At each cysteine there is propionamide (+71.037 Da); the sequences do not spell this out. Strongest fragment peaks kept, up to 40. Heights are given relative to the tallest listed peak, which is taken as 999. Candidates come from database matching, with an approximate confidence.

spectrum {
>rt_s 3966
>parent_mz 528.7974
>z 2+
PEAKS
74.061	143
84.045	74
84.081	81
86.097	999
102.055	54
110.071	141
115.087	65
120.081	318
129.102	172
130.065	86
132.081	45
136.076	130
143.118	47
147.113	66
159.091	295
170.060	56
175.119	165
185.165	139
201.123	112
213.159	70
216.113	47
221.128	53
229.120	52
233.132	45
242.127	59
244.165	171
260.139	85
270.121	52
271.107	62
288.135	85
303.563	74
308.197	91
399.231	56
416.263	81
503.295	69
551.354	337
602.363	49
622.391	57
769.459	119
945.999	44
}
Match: WTFAPPLPK
Chance of being right: 99%
Calculated mass: 1055.5804 Da
Mass error: -0.1 ppm
Share of listed intensity explained: 62%
Backbone bonds with an ion: 5 of 8
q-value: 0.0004
Source protein: Kelch domain containing 7A (KLHDC7A, G3MX28)
Explained peaks: y1 (147.113); y2 (244.165); y5 (551.354); y6 (622.391); y7 (769.459); b2 (288.135); y1-H2O (129.102); b2-H2O (270.121); a2 (260.139); internal PPL (308.197); T immonium (74.061); K-NH3 immonium (84.081); L/I immonium (86.097); F immonium (120.081); W immonium (159.091)

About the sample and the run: The analysed material came from Bos taurus. Experimental condition: strain: German Holstein; material: kidney cortex and medulla; medium: total mixed ration, 15% crude protein. The protein sample was treated with trypsin for digestion. Mass spectrometer used: Q Exactive HF.